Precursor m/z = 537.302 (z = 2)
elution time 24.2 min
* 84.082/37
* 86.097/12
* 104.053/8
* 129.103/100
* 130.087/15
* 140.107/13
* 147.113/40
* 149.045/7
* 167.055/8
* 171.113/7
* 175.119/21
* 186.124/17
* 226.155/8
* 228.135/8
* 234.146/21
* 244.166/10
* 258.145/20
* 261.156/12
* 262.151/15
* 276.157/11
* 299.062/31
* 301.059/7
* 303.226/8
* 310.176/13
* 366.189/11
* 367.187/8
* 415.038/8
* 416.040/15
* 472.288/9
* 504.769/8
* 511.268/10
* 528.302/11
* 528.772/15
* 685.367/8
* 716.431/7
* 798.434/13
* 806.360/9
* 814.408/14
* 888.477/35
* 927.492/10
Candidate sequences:
  GKGDKAQIEK: firm
Molecular formula: C45H80N14O16
Explained intensity: 50%
From protein: 60 kDa heat shock protein, mitochondrial (HSPD1, P10809)
Location: 360-369
Taxon: Homo sapiens
Fragment matches: 147.113 (y1), 276.157 (y2), 716.431 (y6), 888.477 (y8), 186.124 (b2), 685.367 (b7), 927.492 (b9), 129.103 (y1-H2O), 130.087 (y1-NH3), 258.145 (y2-H2O), 528.302 (parent-H2O++), 84.082 (immonium K-NH3), 86.097 (immonium L/I)

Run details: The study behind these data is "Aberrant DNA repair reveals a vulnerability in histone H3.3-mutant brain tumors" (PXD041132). Sampled organism(s): Homo sapiens. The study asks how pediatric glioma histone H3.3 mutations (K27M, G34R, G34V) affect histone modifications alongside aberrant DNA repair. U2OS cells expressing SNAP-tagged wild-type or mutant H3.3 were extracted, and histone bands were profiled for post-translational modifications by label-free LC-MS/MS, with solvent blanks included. Sample details: strain: U2OS; material: cells (histone gel bands from total extract). Proteins were digested with trypsin. Instrument = Q Exactive HF; fragmentation = HCD.